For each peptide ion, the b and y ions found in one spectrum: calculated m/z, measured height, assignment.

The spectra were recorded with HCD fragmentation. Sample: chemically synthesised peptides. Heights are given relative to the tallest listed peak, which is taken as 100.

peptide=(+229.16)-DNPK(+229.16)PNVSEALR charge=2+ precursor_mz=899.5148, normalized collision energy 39
m/z: 175.119, relInt: 47, assignment: y1
m/z: 288.203, relInt: 5, assignment: y2
m/z: 345.197, relInt: 54, assignment: b1
m/z: 359.240, relInt: 36, assignment: y3
m/z: 459.240, relInt: 40, assignment: b2
m/z: 488.283, relInt: 4, assignment: y4
m/z: 556.293, relInt: 4, assignment: b3
m/z: 562.827, relInt: 5, assignment: b6++
m/z: 575.315, relInt: 11, assignment: y5
m/z: 612.361, relInt: 7, assignment: b7++
m/z: 621.872, relInt: 4, assignment: y9++
m/z: 655.877, relInt: 8, assignment: b8++
m/z: 670.398, relInt: 60, assignment: y10++
m/z: 674.383, relInt: 4, assignment: y6
m/z: 720.398, relInt: 29, assignment: b9++
m/z: 727.420, relInt: 100, assignment: y11++
m/z: 755.917, relInt: 20, assignment: b10++
m/z: 812.459, relInt: 8, assignment: b11++
m/z: 885.479, relInt: 57, assignment: y8
m/z: 913.551, relInt: 24, assignment: b4
m/z: 1242.737, relInt: 6, assignment: y9
m/z: 1339.790, relInt: 31, assignment: y10
m/z: 1439.789, relInt: 4, assignment: b9
m/z: 1453.832, relInt: 32, assignment: y11
m/z: 1510.827, relInt: 6, assignment: b10
m/z: 1623.911, relInt: 8, assignment: b11

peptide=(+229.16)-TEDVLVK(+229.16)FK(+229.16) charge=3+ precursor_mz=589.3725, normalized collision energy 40
m/z: 331.218, relInt: 23, assignment: b1
m/z: 376.276, relInt: 48, assignment: y1
m/z: 440.805, relInt: 19, assignment: y3++
m/z: 460.260, relInt: 21, assignment: b2
m/z: 490.339, relInt: 16, assignment: y4++
m/z: 523.344, relInt: 49, assignment: y2
m/z: 546.881, relInt: 18, assignment: y5++
m/z: 575.287, relInt: 100, assignment: b3
m/z: 596.415, relInt: 39, assignment: y6++
m/z: 622.387, relInt: 19, assignment: b7++
m/z: 653.929, relInt: 10, assignment: y7++
m/z: 674.356, relInt: 39, assignment: b4
m/z: 695.921, relInt: 6, assignment: b8++
m/z: 718.450, relInt: 11, assignment: y8++
m/z: 787.440, relInt: 38, assignment: b5
m/z: 880.602, relInt: 17, assignment: y3
m/z: 886.508, relInt: 24, assignment: b6
m/z: 979.670, relInt: 12, assignment: y4
m/z: 1092.755, relInt: 8, assignment: y5
m/z: 1191.823, relInt: 1, assignment: y6

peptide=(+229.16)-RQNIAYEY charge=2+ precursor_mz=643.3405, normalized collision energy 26
m/z: 182.081, relInt: 6, assignment: y1
m/z: 311.124, relInt: 4, assignment: y2
m/z: 371.232, relInt: 7, assignment: b4++
m/z: 386.271, relInt: 2, assignment: b1
m/z: 406.751, relInt: 22, assignment: b5++
m/z: 474.187, relInt: 2, assignment: y3
m/z: 488.282, relInt: 28, assignment: b6++
m/z: 552.804, relInt: 100, assignment: b7++
m/z: 741.457, relInt: 3, assignment: b4
m/z: 812.494, relInt: 10, assignment: b5
m/z: 975.557, relInt: 8, assignment: b6
m/z: 1104.600, relInt: 5, assignment: b7

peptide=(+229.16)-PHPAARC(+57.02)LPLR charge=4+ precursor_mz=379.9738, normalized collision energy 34
m/z: 175.119, relInt: 25, assignment: y1
m/z: 193.132, relInt: 2, assignment: y3++
m/z: 232.645, relInt: 10, assignment: b2++
m/z: 281.171, relInt: 1, assignment: b3++
m/z: 287.175, relInt: 1, assignment: b6+++
m/z: 288.203, relInt: 3, assignment: y2
m/z: 316.690, relInt: 2, assignment: b4++
m/z: 327.223, relInt: 5, assignment: b1
m/z: 340.518, relInt: 2, assignment: b7+++
m/z: 351.871, relInt: 37, assignment: y9+++
m/z: 352.208, relInt: 17, assignment: b5++
m/z: 378.213, relInt: 4, assignment: b8+++
m/z: 385.256, relInt: 23, assignment: y3
m/z: 407.739, relInt: 2, assignment: y6++
m/z: 430.259, relInt: 2, assignment: b6++
m/z: 443.258, relInt: 29, assignment: y7++
m/z: 464.282, relInt: 36, assignment: b2
m/z: 478.777, relInt: 100, assignment: y8++
m/z: 498.340, relInt: 5, assignment: y4
m/z: 510.274, relInt: 2, assignment: b7++
m/z: 527.303, relInt: 95, assignment: y9++
m/z: 566.816, relInt: 2, assignment: b8++
m/z: 595.832, relInt: 2, assignment: y10++
m/z: 658.370, relInt: 6, assignment: y5

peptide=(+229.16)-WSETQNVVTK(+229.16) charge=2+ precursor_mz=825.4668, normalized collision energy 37
m/z: 376.276, relInt: 86, assignment: y1
m/z: 416.250, relInt: 61, assignment: b1
m/z: 477.323, relInt: 100, assignment: y2
m/z: 503.282, relInt: 28, assignment: b2
m/z: 576.392, relInt: 73, assignment: y3
m/z: 632.324, relInt: 53, assignment: b3
m/z: 675.460, relInt: 27, assignment: y4
m/z: 733.372, relInt: 32, assignment: b4
m/z: 789.503, relInt: 22, assignment: y5
m/z: 861.430, relInt: 37, assignment: b5
m/z: 917.562, relInt: 18, assignment: y6
m/z: 975.473, relInt: 92, assignment: b6
m/z: 1018.609, relInt: 21, assignment: y7
m/z: 1074.542, relInt: 46, assignment: b7
m/z: 1173.610, relInt: 25, assignment: b8
m/z: 1234.684, relInt: 31, assignment: y9

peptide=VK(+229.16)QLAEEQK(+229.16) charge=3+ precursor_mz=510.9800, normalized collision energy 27
m/z: 252.671, relInt: 20, assignment: y2++
m/z: 293.200, relInt: 56, assignment: b3++
m/z: 349.742, relInt: 20, assignment: b4++
m/z: 376.276, relInt: 100, assignment: y1
m/z: 385.260, relInt: 41, assignment: b5++
m/z: 449.782, relInt: 34, assignment: b6++
m/z: 457.334, relInt: 63, assignment: b2
m/z: 504.334, relInt: 84, assignment: y2
m/z: 514.303, relInt: 18, assignment: b7++
m/z: 585.392, relInt: 96, assignment: b3
m/z: 633.377, relInt: 64, assignment: y3
m/z: 698.476, relInt: 34, assignment: b4
m/z: 762.419, relInt: 90, assignment: y4
m/z: 769.513, relInt: 33, assignment: b5
m/z: 833.457, relInt: 100, assignment: y5
m/z: 898.556, relInt: 21, assignment: b6

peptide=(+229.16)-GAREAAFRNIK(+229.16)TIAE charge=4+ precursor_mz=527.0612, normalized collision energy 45
m/z: 120.081, relInt: 47, assignment: immonium F
m/z: 148.060, relInt: 100, assignment: y1
m/z: 219.098, relInt: 66, assignment: y2
m/z: 257.669, relInt: 64, assignment: b3++
m/z: 287.192, relInt: 23, assignment: b1
m/z: 322.190, relInt: 33, assignment: b4++
m/z: 357.708, relInt: 14, assignment: b5++
m/z: 358.229, relInt: 39, assignment: b2
m/z: 363.544, relInt: 20, assignment: b8+++
m/z: 393.227, relInt: 55, assignment: b6++
m/z: 401.558, relInt: 16, assignment: b9+++
m/z: 439.253, relInt: 5, assignment: b10+++
m/z: 466.761, relInt: 44, assignment: b7++
m/z: 544.812, relInt: 17, assignment: b8++
m/z: 583.339, relInt: 6, assignment: y13+++
m/z: 587.361, relInt: 17, assignment: y8++
m/z: 592.021, relInt: 11, assignment: b12+++
m/z: 601.833, relInt: 8, assignment: b9++
m/z: 607.018, relInt: 16, assignment: y14+++
m/z: 658.375, relInt: 50, assignment: b10++
m/z: 660.896, relInt: 8, assignment: y9++
m/z: 696.414, relInt: 17, assignment: y10++
m/z: 714.410, relInt: 11, assignment: b5
m/z: 731.933, relInt: 20, assignment: y11++
m/z: 790.487, relInt: 12, assignment: y5
m/z: 796.454, relInt: 17, assignment: y12++

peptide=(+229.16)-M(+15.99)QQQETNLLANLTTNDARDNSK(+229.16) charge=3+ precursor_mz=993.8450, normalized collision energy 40
m/z: 376.276, relInt: 27, assignment: y1
m/z: 377.206, relInt: 15, assignment: b1
m/z: 424.743, relInt: 4, assignment: y5++
m/z: 460.262, relInt: 100, assignment: y6++
m/z: 463.308, relInt: 18, assignment: y2
m/z: 505.264, relInt: 9, assignment: b2
m/z: 517.775, relInt: 6, assignment: y7++
m/z: 574.797, relInt: 6, assignment: y8++
m/z: 577.351, relInt: 46, assignment: y3
m/z: 625.320, relInt: 6, assignment: y9++
m/z: 633.323, relInt: 9, assignment: b3
m/z: 675.844, relInt: 8, assignment: y10++
m/z: 692.378, relInt: 29, assignment: y4
m/z: 732.386, relInt: 10, assignment: y11++
m/z: 761.381, relInt: 20, assignment: b4
m/z: 789.408, relInt: 13, assignment: y12++
m/z: 824.926, relInt: 19, assignment: y13++
m/z: 848.479, relInt: 5, assignment: y5
m/z: 881.468, relInt: 14, assignment: y14++
m/z: 890.424, relInt: 8, assignment: b5
m/z: 919.516, relInt: 63, assignment: y6
m/z: 991.472, relInt: 6, assignment: b6
m/z: 995.032, relInt: 9, assignment: y16++
m/z: 1034.543, relInt: 8, assignment: y7
m/z: 1045.556, relInt: 11, assignment: y17++
m/z: 1105.515, relInt: 14, assignment: b7
m/z: 1110.077, relInt: 8, assignment: y18++
m/z: 1148.586, relInt: 10, assignment: y8
m/z: 1174.106, relInt: 4, assignment: y19++
m/z: 1218.599, relInt: 8, assignment: b8
m/z: 1238.135, relInt: 2, assignment: y20++
m/z: 1249.633, relInt: 15, assignment: y9
m/z: 1302.165, relInt: 3, assignment: y21++
m/z: 1331.683, relInt: 3, assignment: b9
m/z: 1350.681, relInt: 23, assignment: y10
m/z: 1463.765, relInt: 9, assignment: y11
m/z: 1577.808, relInt: 11, assignment: y12
m/z: 1648.845, relInt: 17, assignment: y13
m/z: 1761.929, relInt: 8, assignment: y14

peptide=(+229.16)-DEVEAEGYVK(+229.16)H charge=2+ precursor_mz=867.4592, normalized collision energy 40
m/z: 156.077, relInt: 100, assignment: y1
m/z: 345.197, relInt: 67, assignment: b1
m/z: 474.240, relInt: 64, assignment: b2
m/z: 513.335, relInt: 28, assignment: y2
m/z: 573.308, relInt: 29, assignment: b3
m/z: 612.403, relInt: 11, assignment: y3
m/z: 702.351, relInt: 46, assignment: b4
m/z: 773.388, relInt: 21, assignment: b5
m/z: 832.488, relInt: 14, assignment: y5
m/z: 902.430, relInt: 25, assignment: b6
m/z: 959.452, relInt: 36, assignment: b7
m/z: 1122.515, relInt: 21, assignment: b8
m/z: 1221.584, relInt: 10, assignment: b9

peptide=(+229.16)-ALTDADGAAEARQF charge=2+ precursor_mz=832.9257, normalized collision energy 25
m/z: 294.145, relInt: 3, assignment: y2
m/z: 301.207, relInt: 10, assignment: b1
m/z: 414.291, relInt: 9, assignment: b2
m/z: 515.339, relInt: 6, assignment: b3
m/z: 521.283, relInt: 26, assignment: y4
m/z: 630.366, relInt: 50, assignment: b4
m/z: 686.357, relInt: 19, assignment: b12++
m/z: 701.403, relInt: 8, assignment: b5
m/z: 721.363, relInt: 3, assignment: y6
m/z: 750.386, relInt: 14, assignment: b13++
m/z: 816.430, relInt: 99, assignment: b6
m/z: 849.421, relInt: 100, assignment: y8
m/z: 964.448, relInt: 9, assignment: y9
m/z: 1035.485, relInt: 37, assignment: y10
m/z: 1144.568, relInt: 18, assignment: b10
m/z: 1251.560, relInt: 5, assignment: y12
m/z: 1364.644, relInt: 5, assignment: y13

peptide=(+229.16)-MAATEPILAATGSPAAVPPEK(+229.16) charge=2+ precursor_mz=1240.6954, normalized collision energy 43
m/z: 361.211, relInt: 22, assignment: b1
m/z: 376.276, relInt: 23, assignment: y1
m/z: 432.248, relInt: 28, assignment: b2
m/z: 503.285, relInt: 32, assignment: b3
m/z: 505.318, relInt: 6, assignment: y2
m/z: 602.371, relInt: 40, assignment: y3
m/z: 604.333, relInt: 23, assignment: b4
m/z: 699.424, relInt: 100, assignment: y4
m/z: 733.375, relInt: 54, assignment: b5
m/z: 798.492, relInt: 6, assignment: y5
m/z: 830.428, relInt: 14, assignment: b6
m/z: 943.512, relInt: 23, assignment: b7
m/z: 1056.596, relInt: 9, assignment: b8
m/z: 1127.633, relInt: 7, assignment: b9
m/z: 1198.670, relInt: 2, assignment: b10
m/z: 1353.758, relInt: 2, assignment: y12